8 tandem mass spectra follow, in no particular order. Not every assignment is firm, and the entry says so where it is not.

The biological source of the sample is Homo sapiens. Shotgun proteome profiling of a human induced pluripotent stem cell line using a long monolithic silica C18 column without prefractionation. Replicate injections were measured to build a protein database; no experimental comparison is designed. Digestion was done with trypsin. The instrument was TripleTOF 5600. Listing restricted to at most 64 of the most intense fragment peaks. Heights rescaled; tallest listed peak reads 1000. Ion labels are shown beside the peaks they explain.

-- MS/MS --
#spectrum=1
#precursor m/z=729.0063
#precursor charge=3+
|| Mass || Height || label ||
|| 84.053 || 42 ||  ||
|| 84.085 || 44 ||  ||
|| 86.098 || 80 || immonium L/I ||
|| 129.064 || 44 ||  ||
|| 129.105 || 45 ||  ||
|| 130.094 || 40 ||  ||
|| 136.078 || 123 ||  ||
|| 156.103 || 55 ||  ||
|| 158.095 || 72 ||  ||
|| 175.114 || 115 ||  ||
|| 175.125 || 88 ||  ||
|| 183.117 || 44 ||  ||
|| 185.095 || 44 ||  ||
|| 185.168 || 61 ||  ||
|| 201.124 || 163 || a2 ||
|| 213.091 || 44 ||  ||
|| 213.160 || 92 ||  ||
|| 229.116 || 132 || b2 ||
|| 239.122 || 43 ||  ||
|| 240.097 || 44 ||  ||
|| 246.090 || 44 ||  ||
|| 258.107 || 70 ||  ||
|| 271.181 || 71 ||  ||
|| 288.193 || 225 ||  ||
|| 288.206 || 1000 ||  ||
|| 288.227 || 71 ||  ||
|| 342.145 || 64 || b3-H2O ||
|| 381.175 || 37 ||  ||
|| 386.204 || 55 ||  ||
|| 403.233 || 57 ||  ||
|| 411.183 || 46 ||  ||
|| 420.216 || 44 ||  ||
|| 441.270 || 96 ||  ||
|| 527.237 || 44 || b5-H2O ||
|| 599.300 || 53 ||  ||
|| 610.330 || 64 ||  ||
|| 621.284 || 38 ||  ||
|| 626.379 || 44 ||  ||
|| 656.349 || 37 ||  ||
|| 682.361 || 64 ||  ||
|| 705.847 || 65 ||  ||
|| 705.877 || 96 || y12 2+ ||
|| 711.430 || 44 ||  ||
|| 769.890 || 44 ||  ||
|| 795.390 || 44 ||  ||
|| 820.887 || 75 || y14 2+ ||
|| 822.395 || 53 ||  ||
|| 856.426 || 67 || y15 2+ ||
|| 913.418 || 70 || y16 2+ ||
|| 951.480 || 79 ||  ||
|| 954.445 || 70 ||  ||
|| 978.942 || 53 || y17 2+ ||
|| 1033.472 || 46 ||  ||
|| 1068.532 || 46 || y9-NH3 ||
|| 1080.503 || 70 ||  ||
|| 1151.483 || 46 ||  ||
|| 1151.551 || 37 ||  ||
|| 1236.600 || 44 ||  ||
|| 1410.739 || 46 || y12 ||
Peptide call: EVMNADDPDLQRPDEEAIK, 0.70; else none of these, 0.30
Precursor neutral mass: 2183.997 Da

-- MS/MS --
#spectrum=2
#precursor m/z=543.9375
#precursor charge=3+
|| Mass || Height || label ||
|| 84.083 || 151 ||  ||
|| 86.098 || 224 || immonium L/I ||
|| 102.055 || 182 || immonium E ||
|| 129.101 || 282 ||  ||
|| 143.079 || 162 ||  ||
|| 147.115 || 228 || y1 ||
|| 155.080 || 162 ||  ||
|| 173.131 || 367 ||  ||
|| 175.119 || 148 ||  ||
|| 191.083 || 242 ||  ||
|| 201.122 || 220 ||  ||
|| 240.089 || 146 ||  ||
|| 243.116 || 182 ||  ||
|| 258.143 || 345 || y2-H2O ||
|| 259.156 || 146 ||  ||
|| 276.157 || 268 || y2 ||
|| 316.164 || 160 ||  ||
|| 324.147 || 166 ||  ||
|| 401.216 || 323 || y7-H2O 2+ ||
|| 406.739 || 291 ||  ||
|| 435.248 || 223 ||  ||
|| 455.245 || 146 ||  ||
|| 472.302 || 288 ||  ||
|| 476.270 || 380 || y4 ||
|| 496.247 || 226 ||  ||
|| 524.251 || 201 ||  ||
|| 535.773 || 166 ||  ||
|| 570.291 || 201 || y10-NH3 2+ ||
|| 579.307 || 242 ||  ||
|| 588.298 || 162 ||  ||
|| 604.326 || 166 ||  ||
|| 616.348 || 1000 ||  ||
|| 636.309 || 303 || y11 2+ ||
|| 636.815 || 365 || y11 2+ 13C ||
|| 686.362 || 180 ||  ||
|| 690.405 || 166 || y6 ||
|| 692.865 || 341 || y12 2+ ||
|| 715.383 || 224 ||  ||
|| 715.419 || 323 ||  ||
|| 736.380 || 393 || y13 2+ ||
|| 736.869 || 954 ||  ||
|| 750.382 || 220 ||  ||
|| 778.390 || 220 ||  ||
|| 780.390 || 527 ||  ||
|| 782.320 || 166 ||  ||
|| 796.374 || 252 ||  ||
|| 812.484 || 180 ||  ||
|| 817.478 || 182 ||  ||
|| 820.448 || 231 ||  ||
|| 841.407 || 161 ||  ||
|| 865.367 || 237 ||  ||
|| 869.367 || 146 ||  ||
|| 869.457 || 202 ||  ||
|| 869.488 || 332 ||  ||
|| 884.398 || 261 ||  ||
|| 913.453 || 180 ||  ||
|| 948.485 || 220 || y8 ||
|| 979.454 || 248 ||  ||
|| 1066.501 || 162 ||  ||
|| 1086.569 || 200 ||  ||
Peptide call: ASSLDAHEETISIEK, 0.95
Source protein: Serine/threonine-protein phosphatase 4 regulatory subunit 1 (PPP4R1, Q8TF05); Precursor neutral mass: 1628.791 Da

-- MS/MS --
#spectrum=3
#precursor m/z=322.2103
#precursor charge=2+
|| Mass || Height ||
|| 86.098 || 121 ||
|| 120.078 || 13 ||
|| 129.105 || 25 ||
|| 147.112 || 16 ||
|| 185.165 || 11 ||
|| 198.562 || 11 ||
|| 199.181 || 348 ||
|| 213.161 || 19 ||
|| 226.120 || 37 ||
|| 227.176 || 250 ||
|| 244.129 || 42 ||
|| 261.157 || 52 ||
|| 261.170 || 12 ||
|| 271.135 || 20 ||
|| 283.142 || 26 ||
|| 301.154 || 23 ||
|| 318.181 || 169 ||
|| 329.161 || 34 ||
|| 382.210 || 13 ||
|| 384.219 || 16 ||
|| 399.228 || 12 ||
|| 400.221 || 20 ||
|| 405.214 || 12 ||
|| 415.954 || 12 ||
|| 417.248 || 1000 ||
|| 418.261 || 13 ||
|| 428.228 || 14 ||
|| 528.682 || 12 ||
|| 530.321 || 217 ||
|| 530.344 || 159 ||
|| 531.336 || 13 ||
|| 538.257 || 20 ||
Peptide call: none found
Precursor neutral mass: 642.406 Da

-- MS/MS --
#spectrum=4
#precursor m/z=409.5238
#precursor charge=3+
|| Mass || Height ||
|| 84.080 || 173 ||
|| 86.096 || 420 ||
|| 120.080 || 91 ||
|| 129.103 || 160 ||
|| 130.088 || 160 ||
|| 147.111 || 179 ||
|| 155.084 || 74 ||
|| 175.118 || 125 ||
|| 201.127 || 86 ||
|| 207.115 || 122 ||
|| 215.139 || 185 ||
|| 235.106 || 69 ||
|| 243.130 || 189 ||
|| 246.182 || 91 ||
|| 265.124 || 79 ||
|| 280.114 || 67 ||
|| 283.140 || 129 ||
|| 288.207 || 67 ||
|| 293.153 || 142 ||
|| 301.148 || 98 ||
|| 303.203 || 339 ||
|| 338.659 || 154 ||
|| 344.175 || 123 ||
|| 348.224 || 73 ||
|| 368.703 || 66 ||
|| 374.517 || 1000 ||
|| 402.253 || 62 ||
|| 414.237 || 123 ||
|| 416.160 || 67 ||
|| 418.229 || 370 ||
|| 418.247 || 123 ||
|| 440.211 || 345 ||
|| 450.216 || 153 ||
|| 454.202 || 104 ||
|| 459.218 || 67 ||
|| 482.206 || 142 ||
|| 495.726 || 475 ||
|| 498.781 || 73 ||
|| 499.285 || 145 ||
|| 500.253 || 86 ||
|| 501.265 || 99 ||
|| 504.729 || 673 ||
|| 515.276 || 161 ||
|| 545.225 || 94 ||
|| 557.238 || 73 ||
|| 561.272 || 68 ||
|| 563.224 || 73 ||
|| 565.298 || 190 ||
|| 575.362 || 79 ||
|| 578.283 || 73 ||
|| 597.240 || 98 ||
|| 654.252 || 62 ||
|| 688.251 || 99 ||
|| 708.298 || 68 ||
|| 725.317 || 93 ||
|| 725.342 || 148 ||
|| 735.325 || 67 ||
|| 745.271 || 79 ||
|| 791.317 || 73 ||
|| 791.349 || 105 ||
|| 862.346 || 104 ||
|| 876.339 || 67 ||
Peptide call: unknown
Precursor neutral mass: 1225.550 Da

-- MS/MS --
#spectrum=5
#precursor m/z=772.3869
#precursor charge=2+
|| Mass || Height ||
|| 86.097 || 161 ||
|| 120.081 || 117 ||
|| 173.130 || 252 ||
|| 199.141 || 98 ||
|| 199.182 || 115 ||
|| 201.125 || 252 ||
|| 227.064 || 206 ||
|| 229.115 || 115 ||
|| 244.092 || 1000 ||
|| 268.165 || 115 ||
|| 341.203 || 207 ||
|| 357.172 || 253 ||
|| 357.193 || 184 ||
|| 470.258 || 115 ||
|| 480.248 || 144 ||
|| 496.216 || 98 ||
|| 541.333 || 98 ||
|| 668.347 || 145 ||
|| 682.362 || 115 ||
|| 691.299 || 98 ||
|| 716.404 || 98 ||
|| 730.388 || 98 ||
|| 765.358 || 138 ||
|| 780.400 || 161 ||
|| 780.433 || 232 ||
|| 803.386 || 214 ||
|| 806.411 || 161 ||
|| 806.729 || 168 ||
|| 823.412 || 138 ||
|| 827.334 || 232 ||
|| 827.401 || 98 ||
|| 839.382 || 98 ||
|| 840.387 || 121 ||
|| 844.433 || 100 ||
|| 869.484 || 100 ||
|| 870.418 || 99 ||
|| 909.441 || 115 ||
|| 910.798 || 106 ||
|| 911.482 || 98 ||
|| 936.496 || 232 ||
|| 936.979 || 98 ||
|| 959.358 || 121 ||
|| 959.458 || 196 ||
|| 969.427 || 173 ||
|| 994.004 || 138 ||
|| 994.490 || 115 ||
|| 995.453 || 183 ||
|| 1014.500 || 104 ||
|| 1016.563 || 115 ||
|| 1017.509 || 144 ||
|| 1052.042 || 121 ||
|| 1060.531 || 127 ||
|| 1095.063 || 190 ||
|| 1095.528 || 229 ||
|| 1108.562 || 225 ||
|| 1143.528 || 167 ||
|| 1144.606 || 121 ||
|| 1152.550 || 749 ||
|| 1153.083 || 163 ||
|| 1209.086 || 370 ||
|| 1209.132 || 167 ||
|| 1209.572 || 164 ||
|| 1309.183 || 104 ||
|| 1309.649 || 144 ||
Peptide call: unidentified
Precursor neutral mass: 1542.759 Da

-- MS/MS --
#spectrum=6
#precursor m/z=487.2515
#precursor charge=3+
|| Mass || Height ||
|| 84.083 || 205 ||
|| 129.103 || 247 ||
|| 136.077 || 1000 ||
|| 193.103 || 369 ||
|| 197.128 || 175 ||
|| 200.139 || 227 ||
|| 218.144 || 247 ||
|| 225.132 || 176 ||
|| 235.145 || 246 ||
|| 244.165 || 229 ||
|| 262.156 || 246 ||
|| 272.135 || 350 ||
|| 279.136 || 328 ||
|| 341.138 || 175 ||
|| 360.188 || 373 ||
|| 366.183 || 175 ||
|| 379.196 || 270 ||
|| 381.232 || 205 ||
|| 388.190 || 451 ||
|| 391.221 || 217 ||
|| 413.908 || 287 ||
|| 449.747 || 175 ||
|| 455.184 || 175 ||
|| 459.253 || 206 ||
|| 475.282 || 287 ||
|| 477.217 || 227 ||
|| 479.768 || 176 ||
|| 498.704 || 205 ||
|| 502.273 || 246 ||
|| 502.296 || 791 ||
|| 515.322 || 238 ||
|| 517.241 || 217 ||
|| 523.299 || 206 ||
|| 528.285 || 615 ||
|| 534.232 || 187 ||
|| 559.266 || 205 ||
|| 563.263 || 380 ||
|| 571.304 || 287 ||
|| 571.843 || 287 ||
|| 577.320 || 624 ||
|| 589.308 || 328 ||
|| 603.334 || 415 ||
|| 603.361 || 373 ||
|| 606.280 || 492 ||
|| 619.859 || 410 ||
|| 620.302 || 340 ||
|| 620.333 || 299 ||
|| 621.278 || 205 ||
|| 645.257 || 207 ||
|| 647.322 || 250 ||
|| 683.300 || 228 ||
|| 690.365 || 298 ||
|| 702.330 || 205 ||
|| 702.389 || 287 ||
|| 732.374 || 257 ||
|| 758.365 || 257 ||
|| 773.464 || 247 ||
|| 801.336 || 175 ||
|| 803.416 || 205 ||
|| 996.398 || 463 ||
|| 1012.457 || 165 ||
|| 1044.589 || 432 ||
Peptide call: unidentified
Precursor neutral mass: 1458.733 Da

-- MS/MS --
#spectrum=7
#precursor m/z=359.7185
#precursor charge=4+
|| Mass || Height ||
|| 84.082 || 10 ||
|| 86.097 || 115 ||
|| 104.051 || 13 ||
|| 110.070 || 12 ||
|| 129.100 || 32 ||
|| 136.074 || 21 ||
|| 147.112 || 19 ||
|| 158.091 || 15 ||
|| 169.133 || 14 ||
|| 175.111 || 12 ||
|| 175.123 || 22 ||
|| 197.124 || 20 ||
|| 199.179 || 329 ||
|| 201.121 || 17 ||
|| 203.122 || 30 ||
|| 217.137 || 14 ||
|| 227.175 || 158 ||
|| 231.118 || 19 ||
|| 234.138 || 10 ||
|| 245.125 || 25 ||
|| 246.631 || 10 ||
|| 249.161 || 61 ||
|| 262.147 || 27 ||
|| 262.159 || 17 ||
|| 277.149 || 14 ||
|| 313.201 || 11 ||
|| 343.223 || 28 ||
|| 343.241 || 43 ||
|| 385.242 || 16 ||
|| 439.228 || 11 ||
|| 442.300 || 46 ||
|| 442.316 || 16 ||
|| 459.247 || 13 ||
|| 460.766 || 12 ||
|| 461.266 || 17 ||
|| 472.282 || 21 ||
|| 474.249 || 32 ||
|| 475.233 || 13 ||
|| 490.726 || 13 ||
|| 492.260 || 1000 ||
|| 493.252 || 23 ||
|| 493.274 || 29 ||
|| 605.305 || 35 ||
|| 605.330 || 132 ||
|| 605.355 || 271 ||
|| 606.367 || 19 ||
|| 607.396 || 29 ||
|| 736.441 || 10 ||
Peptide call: no confident match
Precursor neutral mass: 1434.845 Da

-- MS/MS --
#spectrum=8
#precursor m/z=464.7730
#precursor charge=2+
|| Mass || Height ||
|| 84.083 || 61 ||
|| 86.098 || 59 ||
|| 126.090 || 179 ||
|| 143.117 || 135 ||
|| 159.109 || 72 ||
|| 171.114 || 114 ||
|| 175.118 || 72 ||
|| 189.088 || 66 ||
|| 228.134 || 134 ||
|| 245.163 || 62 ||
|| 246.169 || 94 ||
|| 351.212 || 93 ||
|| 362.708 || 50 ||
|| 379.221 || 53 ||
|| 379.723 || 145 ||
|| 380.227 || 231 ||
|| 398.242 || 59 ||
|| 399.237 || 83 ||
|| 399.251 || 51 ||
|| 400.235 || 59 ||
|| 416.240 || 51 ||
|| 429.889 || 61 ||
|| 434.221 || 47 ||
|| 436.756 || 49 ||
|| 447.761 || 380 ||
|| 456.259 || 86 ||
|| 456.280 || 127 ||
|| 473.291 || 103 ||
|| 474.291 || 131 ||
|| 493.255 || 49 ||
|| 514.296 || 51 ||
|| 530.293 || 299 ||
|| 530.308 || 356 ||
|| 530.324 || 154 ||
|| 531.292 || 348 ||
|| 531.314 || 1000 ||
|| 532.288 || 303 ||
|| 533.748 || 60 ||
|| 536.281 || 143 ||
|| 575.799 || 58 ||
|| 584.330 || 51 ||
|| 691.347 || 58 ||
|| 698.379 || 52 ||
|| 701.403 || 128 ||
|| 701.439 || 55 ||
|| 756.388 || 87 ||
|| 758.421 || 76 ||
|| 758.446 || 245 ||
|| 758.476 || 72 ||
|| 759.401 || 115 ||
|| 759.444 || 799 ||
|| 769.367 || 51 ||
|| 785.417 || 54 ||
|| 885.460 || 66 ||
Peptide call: none found
Precursor neutral mass: 927.531 Da